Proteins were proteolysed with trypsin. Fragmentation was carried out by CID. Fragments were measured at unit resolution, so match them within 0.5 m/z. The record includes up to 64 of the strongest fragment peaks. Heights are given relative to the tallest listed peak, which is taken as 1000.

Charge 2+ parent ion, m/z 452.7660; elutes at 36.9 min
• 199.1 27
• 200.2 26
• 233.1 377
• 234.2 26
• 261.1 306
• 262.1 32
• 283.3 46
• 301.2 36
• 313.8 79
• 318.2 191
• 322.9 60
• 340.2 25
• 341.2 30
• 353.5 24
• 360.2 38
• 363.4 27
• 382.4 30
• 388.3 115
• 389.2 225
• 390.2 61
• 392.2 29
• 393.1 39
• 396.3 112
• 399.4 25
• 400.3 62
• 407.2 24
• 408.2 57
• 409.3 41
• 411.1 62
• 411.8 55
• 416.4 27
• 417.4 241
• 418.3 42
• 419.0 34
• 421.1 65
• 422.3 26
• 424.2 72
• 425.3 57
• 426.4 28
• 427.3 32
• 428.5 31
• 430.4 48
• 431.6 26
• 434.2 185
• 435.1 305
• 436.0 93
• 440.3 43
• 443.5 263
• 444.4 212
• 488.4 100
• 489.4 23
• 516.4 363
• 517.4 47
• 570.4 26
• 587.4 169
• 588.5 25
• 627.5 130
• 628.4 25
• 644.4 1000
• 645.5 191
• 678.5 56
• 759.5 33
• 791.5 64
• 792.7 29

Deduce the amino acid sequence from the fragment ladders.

From precursor m/z 452.7660 and charge 2+, the neutral mass comes to 903.517 Da.

Beginning at water plus a proton (19.018), read the y ions from the C-terminus:
y? 318.2: +299.2 = a gap that could be L/I + W
y? 417.4: +99.2 = V
y? 516.4: +99.0 = V
y? 644.4: +128.0 = K/Q
y? 791.5: +147.1 = F
The last y ion falls 113.0 short of MH+, which corresponds to L/I

The b-ion series, read from the N-terminus, with a start of 1.007 (one proton):
b? 389.2: +388.2 = a gap of unknown composition
b? 488.4: +99.2 = V
b? 587.4: +99.0 = V
Remainder from the last b ion to MH+ minus water: 299.1 = a gap that could be L/I + W

The steps fix LF(K/Q)VV<gap 299.2>, where a mass stands for residues that they leave open. L is written for L/I.

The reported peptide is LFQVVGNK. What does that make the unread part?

GNK weighs 299.159, for the gap of 299.2.
Whole peptide: calculated 903.518 Da, measured 903.517.

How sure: confident
Peak annotations:
mz,ion
644.4,y6
233.1,a2
516.4,y5
261.1,y2 or b2
417.4,y4
389.2,b3
318.2,y3
645.5,y6 iso1
587.4,b5
627.5,b6-NH3 or y6-NH3
396.3,y7 2+
488.4,b4
791.5,y7
400.3,y4-NH3
390.2,b3 iso1
517.4,y5 iso1
418.3,y4 iso1
301.2,y3-NH3
792.7,y7 iso1
570.4,b5-NH3
588.5,b5 iso1
489.4,b4 iso1